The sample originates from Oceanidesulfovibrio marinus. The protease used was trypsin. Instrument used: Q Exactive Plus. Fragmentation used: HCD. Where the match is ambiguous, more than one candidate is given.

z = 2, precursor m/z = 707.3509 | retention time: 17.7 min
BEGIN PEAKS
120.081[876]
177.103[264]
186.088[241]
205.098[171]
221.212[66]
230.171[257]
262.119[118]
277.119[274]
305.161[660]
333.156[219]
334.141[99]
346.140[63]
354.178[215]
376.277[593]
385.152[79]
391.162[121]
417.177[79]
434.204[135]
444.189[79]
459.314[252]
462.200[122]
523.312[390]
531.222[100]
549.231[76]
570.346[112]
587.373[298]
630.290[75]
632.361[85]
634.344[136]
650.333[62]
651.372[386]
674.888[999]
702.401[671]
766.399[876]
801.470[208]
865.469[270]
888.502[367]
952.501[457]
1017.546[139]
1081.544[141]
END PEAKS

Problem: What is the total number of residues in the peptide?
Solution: Length: 11 residues.

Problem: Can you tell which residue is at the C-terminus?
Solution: K = lysine.

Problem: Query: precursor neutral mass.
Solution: 1412.687 Da; that is (m/z − 1.00728) times 2.

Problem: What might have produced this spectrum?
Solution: AGGFESVDQM(+15.99)K(+229.16), 99%

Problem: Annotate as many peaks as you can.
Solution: imm(F) 120.081, internal-GF-CO 177.103, b(3) 186.088, internal-GF 205.098, whole tag 230.171, internal-GGF 262.119, internal-FE 277.119, a(4) 305.161, b(4) 333.156, internal-GFE 334.141, y(1) 376.277, internal-GGFE 391.162, a(5) 434.204, b(5)-H2O 444.189, y(2)-CH4SO 459.314, b(5) 462.200, y(2) 523.312, b(6)-H2O 531.222, b(6) 549.231, y(3)-CH4SO 587.373, b(7)-H2O 630.290, y(3)-NH3 634.344, y(3) 651.372, y(4)-CH4SO 702.401, y(4) 766.399, y(5)-CH4SO 801.470, y(5) 865.469, y(6)-CH4SO 888.502, y(6) 952.501, y(7)-CH4SO 1017.546, y(7) 1081.544